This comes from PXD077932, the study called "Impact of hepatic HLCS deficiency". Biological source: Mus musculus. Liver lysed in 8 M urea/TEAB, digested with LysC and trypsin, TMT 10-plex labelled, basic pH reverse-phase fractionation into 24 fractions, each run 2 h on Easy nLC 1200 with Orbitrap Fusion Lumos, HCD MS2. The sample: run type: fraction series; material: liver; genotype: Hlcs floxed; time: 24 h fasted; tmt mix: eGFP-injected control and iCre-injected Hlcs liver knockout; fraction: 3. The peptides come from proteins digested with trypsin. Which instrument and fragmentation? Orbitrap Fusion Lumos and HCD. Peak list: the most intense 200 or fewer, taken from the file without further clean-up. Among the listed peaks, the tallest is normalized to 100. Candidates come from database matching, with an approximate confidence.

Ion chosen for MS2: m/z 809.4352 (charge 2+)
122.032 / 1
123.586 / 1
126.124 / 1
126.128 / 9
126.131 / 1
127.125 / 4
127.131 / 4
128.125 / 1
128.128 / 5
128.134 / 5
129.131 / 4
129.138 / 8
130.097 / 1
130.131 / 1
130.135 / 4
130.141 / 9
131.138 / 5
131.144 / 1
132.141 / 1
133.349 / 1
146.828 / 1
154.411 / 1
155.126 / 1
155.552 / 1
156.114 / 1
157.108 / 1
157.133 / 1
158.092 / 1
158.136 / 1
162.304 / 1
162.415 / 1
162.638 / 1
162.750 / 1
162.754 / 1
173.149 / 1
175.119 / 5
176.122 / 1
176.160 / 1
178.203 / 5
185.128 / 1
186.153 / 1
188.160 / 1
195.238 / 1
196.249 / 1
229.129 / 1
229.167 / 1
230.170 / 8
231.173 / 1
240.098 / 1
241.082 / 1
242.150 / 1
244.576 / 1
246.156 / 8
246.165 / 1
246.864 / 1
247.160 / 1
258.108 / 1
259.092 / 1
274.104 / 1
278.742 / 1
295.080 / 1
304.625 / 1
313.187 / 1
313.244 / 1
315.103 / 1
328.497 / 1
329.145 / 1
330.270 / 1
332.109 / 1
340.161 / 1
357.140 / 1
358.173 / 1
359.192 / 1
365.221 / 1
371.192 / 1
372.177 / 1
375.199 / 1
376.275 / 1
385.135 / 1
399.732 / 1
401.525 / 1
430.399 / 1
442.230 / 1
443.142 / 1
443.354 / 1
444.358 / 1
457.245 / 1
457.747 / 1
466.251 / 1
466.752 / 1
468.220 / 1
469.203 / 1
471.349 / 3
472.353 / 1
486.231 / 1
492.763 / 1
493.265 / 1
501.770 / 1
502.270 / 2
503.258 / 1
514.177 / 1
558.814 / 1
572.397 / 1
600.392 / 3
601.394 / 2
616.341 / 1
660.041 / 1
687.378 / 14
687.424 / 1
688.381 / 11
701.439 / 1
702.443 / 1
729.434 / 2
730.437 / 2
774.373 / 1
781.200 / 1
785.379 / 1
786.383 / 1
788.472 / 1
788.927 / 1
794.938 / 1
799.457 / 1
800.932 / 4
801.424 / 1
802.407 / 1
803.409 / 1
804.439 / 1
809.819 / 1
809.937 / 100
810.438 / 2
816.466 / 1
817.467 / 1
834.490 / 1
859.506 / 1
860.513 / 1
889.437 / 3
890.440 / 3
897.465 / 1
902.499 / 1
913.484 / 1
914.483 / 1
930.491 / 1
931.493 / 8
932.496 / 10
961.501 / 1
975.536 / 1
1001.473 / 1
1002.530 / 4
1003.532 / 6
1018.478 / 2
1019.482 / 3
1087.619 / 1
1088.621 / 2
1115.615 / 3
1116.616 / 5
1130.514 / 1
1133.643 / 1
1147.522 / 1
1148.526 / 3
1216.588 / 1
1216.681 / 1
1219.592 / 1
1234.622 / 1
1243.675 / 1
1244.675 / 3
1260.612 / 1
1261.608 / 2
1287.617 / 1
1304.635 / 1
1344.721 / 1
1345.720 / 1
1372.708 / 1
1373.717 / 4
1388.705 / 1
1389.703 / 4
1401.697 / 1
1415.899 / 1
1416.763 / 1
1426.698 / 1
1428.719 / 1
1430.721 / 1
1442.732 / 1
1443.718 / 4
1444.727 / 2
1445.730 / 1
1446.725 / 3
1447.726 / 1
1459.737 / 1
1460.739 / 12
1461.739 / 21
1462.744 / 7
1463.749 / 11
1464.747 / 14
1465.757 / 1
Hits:
1. [TMT6plex]-KLEESDALQEAR [55%]
2. K[TMT6plex]LEESDALQEAR [45%]
Positional isomers that this scan does not fully resolve.
Protein match: Mitochondrial import inner membrane translocase subunit TIM44 (Timm44, O35857)
Protein's organism: Mus musculus
Marked peaks under the best match:
reporter 126.124
reporter 126.128
reporter 126.131
reporter 127.125
reporter 127.131
reporter 128.125
reporter 128.128
reporter 128.134
reporter 129.131
reporter 129.138
reporter 130.131
reporter 130.135
reporter 130.141
reporter 131.138
reporter 131.144
reporter isotope 132.141
y1-H2O 157.108
y1-NH3 158.092
y1 175.119
y1 isotope 176.122
y2-NH3 229.129
intact tag 230.170
intact tag isotope 231.173
y2 246.156
y2 isotope 247.160
int SDA 274.104
int ALQ 313.187
int QEA 329.145
a1 330.270
int ESD 332.109
y3-NH3 358.173
int LQE 371.192
int LEE 372.177
y3 375.199
int ALQE 442.230
a2 443.354
a2 isotope 444.358
b6-H2O++ 457.245
b6-H2O++ isotope 457.747
b6++ 466.251
b6++ isotope 466.752
b2 471.349
b2 isotope 472.353
y4-NH3 486.231
b7-H2O++ 492.763
b7++ 501.770
y4 503.258
a3 572.397
b3 600.392
b3 isotope 601.394
y5 616.341
y6 687.378
y6 isotope 688.381
a4 701.439
a4 isotope 702.443
b4 729.434
b4 isotope 730.437
y7-NH3 785.379
y7-NH3 isotope 786.383
a5 788.472
y7 802.407
b5 816.466
b5 isotope 817.467
y8 889.437
y8 isotope 890.440
b6-H2O 913.484
b6-H2O isotope 914.483
b6 931.493
b7 1002.530
y9 1018.478
a8 1087.619
b8 1115.615
y10 1147.522
b9 1243.675
y11 1260.612
a10 1344.721
b10 1372.708